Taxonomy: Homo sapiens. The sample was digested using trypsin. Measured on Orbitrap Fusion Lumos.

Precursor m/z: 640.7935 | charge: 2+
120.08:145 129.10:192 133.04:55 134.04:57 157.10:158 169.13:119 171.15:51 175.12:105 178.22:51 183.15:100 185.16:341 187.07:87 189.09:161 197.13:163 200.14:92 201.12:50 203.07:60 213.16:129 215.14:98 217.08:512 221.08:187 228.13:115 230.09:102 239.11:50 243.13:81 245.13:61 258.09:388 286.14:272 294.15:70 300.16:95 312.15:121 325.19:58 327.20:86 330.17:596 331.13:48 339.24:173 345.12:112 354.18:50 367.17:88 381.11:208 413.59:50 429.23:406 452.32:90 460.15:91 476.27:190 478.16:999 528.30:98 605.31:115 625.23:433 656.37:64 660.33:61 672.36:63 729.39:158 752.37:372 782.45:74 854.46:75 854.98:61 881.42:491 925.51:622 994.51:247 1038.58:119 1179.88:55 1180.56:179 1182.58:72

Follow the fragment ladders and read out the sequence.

Since the precursor at m/z 640.7935 has charge 2+, its neutral mass is 1279.572 Da.

y-ion series, C-terminus onward, starting at 19.018 (water plus a proton):
y1 134.04: +115.02 = D
y2 221.08: +87.04 = S
y3 381.11: +160.03 = C(+57.02)
y4 478.16: +97.05 = P
y5 625.23: +147.07 = F
MH+ minus the last y ion: 655.35 = a gap of unknown composition

b ions, from the N-terminus, starting at a proton (1.007):
b2 217.08: +216.07 = a mass that would fit D + T, or E + S
b3 330.17: +113.09 = L/I
b4 429.23: +99.06 = V
b5 528.30: +99.07 = V
b6 656.37: +128.07 = Q

The steps fix {216.07}LVVQFPC[+57.0215]SD, where a mass stands for residues that they leave open. L is written for L/I.

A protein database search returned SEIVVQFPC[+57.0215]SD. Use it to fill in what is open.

- SE: calculated 216.075, observed 216.07
Calculated mass 1279.575 Da; observed 1279.572 Da.

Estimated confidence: 99%
Peaks accounted for:
m/z 120.08: imm(F)
m/z 133.04: imm(C(cam))
m/z 134.04: y1
m/z 189.09: a2
m/z 203.07: y2-H2O
m/z 217.08: b2
m/z 221.08: y2
m/z 312.15: b3-H2O
m/z 327.20: internal VVQ
m/z 330.17: b3
m/z 345.12: internal PC[+57.0215]S
m/z 381.11: y3
m/z 429.23: b4
m/z 460.15: y4-H2O
m/z 478.16: y4
m/z 528.30: b5
m/z 625.23: y5
m/z 656.37: b6